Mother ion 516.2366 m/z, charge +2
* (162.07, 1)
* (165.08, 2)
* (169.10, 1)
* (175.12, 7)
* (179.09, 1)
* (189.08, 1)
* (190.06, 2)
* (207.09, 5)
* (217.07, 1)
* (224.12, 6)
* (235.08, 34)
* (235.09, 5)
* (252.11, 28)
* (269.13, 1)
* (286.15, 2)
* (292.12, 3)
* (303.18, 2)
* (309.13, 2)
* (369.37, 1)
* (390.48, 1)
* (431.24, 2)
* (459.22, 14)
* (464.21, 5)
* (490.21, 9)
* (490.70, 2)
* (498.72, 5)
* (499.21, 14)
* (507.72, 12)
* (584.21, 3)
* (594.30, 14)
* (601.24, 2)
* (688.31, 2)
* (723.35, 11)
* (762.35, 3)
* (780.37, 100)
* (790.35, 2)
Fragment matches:
175.12: y1+
224.12: a2+
235.08: b2-NH3+
252.11: b2+
286.15: y2-NH3+
292.12: b5-H2O++
303.18: y2+
309.13: b3+
431.24: y3+
459.22: y7++
507.72: p-NH3++
584.21: b5-NH3+
594.30: y4+
601.24: b5+
723.35: y5+
780.37: y6+
Peptide matches: {"NHGEYQQR": "secure, 99%"}
Modified residues: none
Theoretical neutral mass: 1030.4581 Da
Mass error: +0.6 ppm
Share of listed intensity explained: 78%
Cleavages seen: 7 of 7
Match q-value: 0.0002
Residues the ladder does not order: none

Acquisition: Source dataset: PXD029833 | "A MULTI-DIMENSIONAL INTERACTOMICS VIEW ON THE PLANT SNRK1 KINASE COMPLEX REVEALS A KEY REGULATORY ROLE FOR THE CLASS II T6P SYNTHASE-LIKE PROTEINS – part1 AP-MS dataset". Species of origin: Arabidopsis thaliana. Protein cleavage by trypsin.